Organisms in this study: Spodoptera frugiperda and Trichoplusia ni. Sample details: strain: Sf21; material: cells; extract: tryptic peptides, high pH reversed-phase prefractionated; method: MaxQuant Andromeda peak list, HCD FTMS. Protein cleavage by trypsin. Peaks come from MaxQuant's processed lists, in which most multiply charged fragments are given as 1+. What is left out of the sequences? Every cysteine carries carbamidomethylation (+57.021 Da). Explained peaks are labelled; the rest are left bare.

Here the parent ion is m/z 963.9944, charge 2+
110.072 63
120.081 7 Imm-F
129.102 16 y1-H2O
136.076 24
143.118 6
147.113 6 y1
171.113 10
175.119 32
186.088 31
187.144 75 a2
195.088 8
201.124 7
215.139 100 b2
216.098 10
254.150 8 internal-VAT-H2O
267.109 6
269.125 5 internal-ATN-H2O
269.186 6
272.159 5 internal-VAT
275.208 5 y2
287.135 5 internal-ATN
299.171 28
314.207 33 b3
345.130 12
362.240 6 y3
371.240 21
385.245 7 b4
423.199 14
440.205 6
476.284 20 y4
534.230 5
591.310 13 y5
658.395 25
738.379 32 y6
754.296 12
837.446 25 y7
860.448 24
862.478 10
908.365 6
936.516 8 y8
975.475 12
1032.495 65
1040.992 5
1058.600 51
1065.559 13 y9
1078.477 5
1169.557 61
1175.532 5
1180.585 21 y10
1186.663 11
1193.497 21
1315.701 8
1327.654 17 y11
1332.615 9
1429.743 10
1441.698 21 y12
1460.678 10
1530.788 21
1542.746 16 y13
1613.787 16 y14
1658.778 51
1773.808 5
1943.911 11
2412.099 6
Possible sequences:
- TLVATNFDEVVFDNSKK [0.99]
Modifications: none | Monoisotopic mass: 1925.9735 Da | Backbone bonds with an ion: 15 of 16 | Order not fixed by the main ion series: T1-L2